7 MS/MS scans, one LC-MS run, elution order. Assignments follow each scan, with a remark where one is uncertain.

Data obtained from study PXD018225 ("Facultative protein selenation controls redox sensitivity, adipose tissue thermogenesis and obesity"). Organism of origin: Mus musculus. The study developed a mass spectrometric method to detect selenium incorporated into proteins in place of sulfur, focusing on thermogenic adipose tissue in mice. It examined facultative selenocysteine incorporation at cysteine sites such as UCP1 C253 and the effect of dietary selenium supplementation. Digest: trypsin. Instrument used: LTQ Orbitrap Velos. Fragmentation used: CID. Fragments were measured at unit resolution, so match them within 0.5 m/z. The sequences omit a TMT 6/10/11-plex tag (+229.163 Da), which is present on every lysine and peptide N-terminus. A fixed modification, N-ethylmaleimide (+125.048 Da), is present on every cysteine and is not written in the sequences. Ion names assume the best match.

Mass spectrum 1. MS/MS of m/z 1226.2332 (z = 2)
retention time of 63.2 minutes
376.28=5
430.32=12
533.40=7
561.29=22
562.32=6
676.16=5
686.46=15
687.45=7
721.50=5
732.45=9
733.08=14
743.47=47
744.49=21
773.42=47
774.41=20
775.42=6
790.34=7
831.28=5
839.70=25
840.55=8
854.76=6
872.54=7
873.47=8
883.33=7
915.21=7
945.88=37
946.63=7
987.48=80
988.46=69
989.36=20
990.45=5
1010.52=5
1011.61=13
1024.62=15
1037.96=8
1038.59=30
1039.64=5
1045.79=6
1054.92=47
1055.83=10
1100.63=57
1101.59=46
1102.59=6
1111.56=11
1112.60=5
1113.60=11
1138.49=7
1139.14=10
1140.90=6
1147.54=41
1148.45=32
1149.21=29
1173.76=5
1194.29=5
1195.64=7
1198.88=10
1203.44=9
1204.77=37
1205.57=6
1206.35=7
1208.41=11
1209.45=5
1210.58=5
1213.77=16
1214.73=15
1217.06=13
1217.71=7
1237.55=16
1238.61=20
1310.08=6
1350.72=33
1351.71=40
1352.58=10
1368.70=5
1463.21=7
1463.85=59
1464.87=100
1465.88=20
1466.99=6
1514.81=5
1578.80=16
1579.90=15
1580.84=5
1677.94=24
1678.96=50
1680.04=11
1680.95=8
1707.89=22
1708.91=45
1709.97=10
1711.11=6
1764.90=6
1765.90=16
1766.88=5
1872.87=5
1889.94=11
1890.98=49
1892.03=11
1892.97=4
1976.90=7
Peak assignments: 376.28 y1, 1351.71 y8, 1464.87 y9, 733.08 y9^2+, 790.34 y10^2+, 1678.96 y11, 1890.98 y13, 945.88 y13^2+, 1011.61 y14^2+, 1054.92 y15^2+, 430.32 b2, 561.29 b3, 773.42 b5, 872.54 b6, 987.48 b7, 1100.63 b8, 1237.55 b9, 1350.72 b10, 1707.89 b11, 1764.90 b12, 1976.90 b14, 1038.59 b15^2+, 533.40 a3, 1217.06 precursor-18^2+, 562.32 b3 isotope, 774.41 b5 isotope, 1352.58 y8 isotope, 1465.88 y9 isotope, 1680.04 y11 isotope, 1892.03 y13 isotope
First choice: ISMPDVDLHLKGPN(deam)VK
Match probability: 0.90
Chemical formula: C102[13C]12H190N23[15N]3O30S
From protein: AHNAK nucleoprotein (Ahnak, E9Q616)

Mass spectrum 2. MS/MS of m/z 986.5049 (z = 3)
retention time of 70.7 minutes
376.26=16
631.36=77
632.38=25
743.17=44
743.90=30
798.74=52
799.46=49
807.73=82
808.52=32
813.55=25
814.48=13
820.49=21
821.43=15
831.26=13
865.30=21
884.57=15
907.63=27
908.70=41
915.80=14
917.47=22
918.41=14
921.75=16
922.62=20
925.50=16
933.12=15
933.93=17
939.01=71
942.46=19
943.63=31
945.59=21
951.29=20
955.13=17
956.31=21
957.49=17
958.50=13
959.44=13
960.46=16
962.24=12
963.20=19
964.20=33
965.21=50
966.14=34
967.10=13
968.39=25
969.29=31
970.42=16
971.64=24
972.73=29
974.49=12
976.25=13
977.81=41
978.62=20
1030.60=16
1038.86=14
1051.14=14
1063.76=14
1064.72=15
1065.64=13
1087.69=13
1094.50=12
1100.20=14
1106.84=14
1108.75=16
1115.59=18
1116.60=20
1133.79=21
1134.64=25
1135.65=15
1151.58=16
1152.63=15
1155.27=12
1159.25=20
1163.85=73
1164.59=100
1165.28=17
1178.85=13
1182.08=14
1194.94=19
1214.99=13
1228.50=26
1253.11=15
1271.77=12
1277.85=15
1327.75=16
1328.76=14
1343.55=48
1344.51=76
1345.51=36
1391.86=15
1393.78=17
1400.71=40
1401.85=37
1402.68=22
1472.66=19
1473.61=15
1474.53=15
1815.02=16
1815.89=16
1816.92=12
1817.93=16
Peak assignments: 631.36 y7, 743.17 y13^2+, 807.73 y14^2+, 865.30 y15^2+, 921.75 y16^2+, 1115.59 b7, 1228.50 b8, 1343.55 b9, 1472.66 b10, 1163.85 b16^2+, 1391.86 b22^2+, 968.39 b6-18, 632.38 y7 isotope, 1473.61 b10 isotope
First choice: GEWCGVELDEPLGKNDGAVAGTR as its M+1 isotope
Match probability: 0.50
Lower-ranked matches: GEWCGVELDEPLGKN(deam)DGAVAGTR (confidence 0.10)

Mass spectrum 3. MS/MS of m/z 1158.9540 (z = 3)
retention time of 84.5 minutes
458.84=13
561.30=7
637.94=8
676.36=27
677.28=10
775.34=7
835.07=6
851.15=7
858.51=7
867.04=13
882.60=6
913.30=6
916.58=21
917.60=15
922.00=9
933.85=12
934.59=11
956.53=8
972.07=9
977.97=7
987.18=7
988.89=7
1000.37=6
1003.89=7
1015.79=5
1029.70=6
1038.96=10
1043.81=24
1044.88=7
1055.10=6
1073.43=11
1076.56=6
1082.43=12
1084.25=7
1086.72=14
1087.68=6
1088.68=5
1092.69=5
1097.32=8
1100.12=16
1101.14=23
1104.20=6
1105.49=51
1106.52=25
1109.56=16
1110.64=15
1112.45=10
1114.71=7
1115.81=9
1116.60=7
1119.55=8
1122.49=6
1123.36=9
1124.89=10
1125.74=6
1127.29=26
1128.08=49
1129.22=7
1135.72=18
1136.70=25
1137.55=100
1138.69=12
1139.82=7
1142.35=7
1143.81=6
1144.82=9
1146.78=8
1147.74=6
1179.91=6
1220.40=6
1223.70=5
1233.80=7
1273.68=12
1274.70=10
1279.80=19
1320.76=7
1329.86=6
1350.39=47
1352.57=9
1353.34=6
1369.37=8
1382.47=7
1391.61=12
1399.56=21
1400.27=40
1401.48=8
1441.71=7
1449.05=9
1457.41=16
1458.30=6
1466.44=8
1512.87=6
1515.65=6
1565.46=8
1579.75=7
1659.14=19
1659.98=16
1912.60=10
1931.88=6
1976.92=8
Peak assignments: 916.58 y6, 458.84 y6^2+, 1273.68 y9, 1073.43 y14^2+, 1123.36 y15^2+, 1179.91 y16^2+, 1350.39 y19^2+, 933.85 y20^3+, 1457.41 y21^2+, 972.07 y21^3+, 1565.46 y23^2+, 561.30 b3, 676.36 b4, 775.34 b5, 1043.81 b14^2+, 1101.14 b15^2+, 1279.80 b18^2+, 677.28 b4 isotope, 917.60 y6 isotope, 1274.70 y9 isotope
First choice: DTDDVPMILVGN(deam)KCDLEDERVVGK as its M+1 isotope
Match probability: 0.90
Chemical formula: C141[13C]12H252N33[15N]3O50S2
From protein: Ras-related protein Rap-1b (Rap1b, Q99JI6)

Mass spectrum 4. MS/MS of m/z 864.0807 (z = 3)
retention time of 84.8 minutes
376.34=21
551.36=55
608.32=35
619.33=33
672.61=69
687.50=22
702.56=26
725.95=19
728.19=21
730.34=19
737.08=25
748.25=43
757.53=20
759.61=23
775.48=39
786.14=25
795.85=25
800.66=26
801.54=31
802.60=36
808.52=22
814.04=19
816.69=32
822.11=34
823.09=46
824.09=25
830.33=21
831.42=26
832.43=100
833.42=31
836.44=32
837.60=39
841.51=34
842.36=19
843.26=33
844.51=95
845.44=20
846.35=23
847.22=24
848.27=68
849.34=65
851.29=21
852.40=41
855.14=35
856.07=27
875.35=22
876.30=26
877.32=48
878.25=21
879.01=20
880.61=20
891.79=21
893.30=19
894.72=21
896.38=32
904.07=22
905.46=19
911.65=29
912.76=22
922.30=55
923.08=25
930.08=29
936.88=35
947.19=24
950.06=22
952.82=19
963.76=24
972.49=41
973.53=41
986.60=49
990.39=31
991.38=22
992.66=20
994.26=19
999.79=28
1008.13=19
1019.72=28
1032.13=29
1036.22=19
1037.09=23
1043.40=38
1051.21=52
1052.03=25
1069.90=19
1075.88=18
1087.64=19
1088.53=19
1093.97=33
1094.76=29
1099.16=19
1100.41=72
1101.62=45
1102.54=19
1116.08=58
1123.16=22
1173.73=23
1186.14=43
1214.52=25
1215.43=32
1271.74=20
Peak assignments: 619.33 y5, 748.25 y6, 877.32 y7, 990.39 y8, 844.51 b5, 972.49 b6, 1214.52 b8, 672.61 b9^2+, 737.08 b10^2+, 986.60 b14^2+, 1051.21 b15^2+, 845.44 b5 isotope, 878.25 y7 isotope, 991.38 y8 isotope
First choice: MQQNIQELEEQLEEEES(fo)AR
Match probability: 0.80

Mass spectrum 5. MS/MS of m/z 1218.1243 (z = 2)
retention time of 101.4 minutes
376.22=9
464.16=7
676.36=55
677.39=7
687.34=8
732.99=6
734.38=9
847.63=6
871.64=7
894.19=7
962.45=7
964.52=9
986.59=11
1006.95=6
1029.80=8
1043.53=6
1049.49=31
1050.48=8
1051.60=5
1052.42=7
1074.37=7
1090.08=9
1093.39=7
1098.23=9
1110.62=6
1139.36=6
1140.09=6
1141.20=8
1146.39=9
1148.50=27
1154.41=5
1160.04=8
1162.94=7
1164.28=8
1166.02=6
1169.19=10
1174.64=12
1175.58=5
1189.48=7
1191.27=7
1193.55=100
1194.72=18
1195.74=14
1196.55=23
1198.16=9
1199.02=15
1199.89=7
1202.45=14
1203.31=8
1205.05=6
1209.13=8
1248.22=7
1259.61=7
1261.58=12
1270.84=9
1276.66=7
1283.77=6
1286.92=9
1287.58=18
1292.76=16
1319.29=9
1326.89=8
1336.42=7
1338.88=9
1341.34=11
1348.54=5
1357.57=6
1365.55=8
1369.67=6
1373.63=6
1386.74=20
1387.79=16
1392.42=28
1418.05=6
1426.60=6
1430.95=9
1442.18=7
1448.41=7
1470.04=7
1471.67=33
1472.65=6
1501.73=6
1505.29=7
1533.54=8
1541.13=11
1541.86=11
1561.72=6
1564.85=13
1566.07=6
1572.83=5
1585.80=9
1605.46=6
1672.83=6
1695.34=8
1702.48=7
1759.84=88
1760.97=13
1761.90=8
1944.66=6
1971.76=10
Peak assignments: 376.22 y1, 734.38 y4, 962.45 y5, 1049.49 y6, 1148.50 y7, 1261.58 y8, 1471.67 y10, 1585.80 y11, 1672.83 y12, 1759.84 y13, 986.59 y15^2+, 464.16 b2, 676.36 b4, 964.52 b7, 1174.64 b9, 1287.58 b10, 1386.74 b11, 1357.57 y9-17, 1043.53 b8-18, 1369.67 b11-17, 1259.61 a10, 1209.13 precursor-18^2+, 1050.48 y6 isotope, 1175.58 b9 isotope, 1387.79 b11 isotope, 1472.65 y10 isotope, 1760.97 y13 isotope
First choice: FSPN(deam)SSNPIIVSCGWDK
Match probability: 0.98
Chemical formula: C104[13C]8H169N23[15N]2O33S
From protein: Small ribosomal subunit protein RACK1 (Rack1, P68040)

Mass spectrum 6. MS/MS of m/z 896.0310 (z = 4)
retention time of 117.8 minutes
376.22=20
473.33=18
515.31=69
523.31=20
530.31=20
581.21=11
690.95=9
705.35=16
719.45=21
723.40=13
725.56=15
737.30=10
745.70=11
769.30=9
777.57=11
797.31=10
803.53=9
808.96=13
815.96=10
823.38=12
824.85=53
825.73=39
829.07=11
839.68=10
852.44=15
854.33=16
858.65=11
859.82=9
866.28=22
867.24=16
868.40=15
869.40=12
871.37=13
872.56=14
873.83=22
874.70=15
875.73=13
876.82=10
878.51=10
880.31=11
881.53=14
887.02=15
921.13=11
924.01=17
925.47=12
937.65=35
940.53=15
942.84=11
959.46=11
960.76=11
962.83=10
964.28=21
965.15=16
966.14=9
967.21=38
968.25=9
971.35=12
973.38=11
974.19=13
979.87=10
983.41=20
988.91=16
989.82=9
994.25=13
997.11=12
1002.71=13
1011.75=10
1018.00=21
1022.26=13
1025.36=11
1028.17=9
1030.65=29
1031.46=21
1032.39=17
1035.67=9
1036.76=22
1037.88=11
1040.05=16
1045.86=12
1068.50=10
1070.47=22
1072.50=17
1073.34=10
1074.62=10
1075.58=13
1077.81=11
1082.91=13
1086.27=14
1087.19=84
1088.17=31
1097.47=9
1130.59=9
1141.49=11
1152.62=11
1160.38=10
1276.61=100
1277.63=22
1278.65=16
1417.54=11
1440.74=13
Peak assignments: none made
First choice: no reliable match

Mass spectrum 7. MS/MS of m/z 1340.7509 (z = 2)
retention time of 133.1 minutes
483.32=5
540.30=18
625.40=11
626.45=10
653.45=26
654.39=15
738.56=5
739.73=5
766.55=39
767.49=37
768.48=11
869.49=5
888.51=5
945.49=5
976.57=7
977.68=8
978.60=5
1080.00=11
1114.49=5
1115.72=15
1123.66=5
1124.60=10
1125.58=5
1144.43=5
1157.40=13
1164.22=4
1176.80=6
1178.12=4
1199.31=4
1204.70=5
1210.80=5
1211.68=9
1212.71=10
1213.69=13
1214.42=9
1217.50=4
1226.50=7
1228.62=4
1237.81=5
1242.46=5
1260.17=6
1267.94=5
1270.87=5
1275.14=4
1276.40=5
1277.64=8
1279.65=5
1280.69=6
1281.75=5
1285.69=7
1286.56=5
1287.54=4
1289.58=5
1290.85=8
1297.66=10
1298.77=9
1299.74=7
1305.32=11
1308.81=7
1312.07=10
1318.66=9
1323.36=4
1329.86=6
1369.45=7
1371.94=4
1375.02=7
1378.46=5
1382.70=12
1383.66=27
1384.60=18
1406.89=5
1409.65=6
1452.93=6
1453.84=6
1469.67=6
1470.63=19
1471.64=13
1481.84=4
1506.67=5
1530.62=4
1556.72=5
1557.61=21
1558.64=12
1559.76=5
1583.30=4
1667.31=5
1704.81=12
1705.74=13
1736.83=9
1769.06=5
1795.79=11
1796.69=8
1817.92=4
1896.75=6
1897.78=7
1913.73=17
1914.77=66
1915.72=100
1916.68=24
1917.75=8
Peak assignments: 1114.49 y14, 1228.62 y16, 1285.69 y17, 1382.70 y18, 1469.67 y19, 1556.72 y20, 483.32 b3, 540.30 b4, 653.45 b5, 766.55 b6, 976.57 b8, 1123.66 b9, 1210.80 b10, 1297.66 b11, 869.49 y11-18, 1211.68 y16-17, 625.40 a5, 738.56 a6, 1286.56 y17 isotope, 1298.77 b11 isotope
First choice: PVGGLLPLFSSPGGGGLGSGLGGGLGGGR as its M+1 isotope
Match probability: 0.90
Chemical formula: C116[13C]4H196N33[15N]O35